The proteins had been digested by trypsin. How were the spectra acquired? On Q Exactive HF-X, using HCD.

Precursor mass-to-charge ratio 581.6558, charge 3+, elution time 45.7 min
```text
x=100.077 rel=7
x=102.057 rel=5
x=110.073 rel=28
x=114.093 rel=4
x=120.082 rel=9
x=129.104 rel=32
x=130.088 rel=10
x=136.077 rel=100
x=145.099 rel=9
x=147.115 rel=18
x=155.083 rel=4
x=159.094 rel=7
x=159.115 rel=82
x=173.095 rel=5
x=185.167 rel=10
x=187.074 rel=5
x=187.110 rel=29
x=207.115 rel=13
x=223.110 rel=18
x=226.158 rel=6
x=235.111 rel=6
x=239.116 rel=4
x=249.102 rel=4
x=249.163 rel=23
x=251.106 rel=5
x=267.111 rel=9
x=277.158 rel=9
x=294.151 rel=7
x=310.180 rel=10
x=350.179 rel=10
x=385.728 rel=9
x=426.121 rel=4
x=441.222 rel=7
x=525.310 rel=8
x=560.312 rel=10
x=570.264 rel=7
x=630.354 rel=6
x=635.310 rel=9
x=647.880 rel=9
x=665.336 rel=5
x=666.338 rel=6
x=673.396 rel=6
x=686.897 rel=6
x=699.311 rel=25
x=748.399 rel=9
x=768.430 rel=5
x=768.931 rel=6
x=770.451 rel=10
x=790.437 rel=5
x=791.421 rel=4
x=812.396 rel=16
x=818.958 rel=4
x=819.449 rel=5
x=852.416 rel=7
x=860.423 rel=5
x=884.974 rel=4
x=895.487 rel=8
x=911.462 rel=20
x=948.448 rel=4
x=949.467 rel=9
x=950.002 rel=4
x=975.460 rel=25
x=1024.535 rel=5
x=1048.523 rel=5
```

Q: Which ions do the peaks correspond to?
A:
mz,ion
102.057,immonium E
129.104,y1-H2O
130.088,y1-NH3
136.077,immonium Y
147.115,y1
207.115,a2
235.111,b2
385.728,y7 2+
525.310,internal-PKGEL
560.312,y5
647.880,y12 2+
673.396,y6
770.451,y7
860.423,b8

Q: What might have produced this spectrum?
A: YADVPKGELPLGENLK (99%)
Further peaks fit a co-eluting peptide: SVYLEEFM[+15.9949]K, charge 2, m/z 581.29; its peaks: b2 187.110, y2 294.151, y3 441.222, y4 570.264, y5 699.311, y6 812.396, y7 975.460